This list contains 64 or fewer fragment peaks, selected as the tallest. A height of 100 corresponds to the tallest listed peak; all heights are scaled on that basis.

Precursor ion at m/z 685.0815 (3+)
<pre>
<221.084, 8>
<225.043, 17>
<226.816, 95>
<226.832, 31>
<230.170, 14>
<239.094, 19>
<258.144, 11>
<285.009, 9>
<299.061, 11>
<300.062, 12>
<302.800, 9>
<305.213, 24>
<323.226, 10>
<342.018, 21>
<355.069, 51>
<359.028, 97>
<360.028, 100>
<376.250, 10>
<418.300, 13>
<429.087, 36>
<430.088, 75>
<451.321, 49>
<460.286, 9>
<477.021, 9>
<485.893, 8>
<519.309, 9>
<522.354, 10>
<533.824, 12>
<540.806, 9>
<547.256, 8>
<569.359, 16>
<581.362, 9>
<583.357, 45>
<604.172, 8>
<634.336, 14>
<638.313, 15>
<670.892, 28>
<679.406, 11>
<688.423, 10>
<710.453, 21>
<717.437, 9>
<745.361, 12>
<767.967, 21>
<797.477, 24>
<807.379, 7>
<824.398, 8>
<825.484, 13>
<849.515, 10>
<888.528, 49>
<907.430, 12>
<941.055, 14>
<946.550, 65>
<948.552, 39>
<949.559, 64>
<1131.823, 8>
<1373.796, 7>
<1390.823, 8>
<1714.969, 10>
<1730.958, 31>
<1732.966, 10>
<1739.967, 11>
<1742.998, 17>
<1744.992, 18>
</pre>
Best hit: (tmtpro)-VDDK(tmtpro)VPLFAVVSR
Confidence: 0.99
PTMs: a TMTpro tag on the N-terminus and a TMTpro tag on K4
Chemical formula: C82[13C]14H159N19[15N]4O25
Theoretical neutral mass: 2052.2229 Da
Mass error: -0.1 ppm
Stretches of unproven order: P6-L7, F8-A9, V10-R13
Fragment ions: 460.286 = y4, 888.528 = y8, 710.453 = y10(2+), 767.967 = y11(2+), 825.484 = y12(2+), 519.309 = b2, 634.336 = b3, 533.824 = b4(2+), 583.357 = b5(2+), 688.423 = b7(2+), 797.477 = b9(2+), 679.406 = p-NH3(3+), 305.213 = tag ion

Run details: Proteolysis: trypsin. Acquired on Orbitrap Fusion Lumos.